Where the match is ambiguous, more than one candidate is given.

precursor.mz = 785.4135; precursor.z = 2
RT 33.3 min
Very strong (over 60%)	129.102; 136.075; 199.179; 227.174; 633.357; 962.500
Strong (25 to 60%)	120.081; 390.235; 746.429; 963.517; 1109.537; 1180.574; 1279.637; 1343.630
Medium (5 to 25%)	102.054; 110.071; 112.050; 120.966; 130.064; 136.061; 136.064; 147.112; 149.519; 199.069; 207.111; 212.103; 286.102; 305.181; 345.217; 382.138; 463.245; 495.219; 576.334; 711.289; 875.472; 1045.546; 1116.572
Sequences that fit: {"IIYAM[Oxidation]SELGLSASAK": 0.99}
PTMs: oxidation on M5
Calculated monoisotopic mass: 1568.8120 Da
Error: +0.3 ppm
Share of listed intensity explained: 81%
Bond coverage: 11 of 14
Source protein: DNA topoisomerase 4 subunit A (parC, Q9KPE0)
Protein positions: 50-64
Species: Vibrio cholerae
Measured neutral mass: 1568.812 Da
Fragment assignments: 102.05 is E immonium, 129.10 is y1-18, 136.08 is Y immonium, 147.11 is y1, 199.18 is a2, 227.17 is b2, 305.18 is y3, 382.14 is YAM[Oxidation] internal, 390.24 is b3, 463.25 is y5, 495.22 is IYAM[Oxidation] internal, 576.33 is y6, 633.36 is y7, 746.43 is y8, 875.47 is y9, 962.50 is y10, 1045.55 is y11-64, 1109.54 is y11, 1116.57 is y12-64, 1180.57 is y12, 1279.64 is y13-64, 1343.63 is y13

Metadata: Species sampled: Vibrio cholerae O1 biovar El Tor str. N16961. Sample details: material: cell lysate immunoprecipitate; genotype: wild type with empty vector control; treatment: anti-FLAG pull-down; medium: LB; time: mid-log phase. Cleaved with trypsin. MS2 spectra: HCD, acquired on Q Exactive Plus.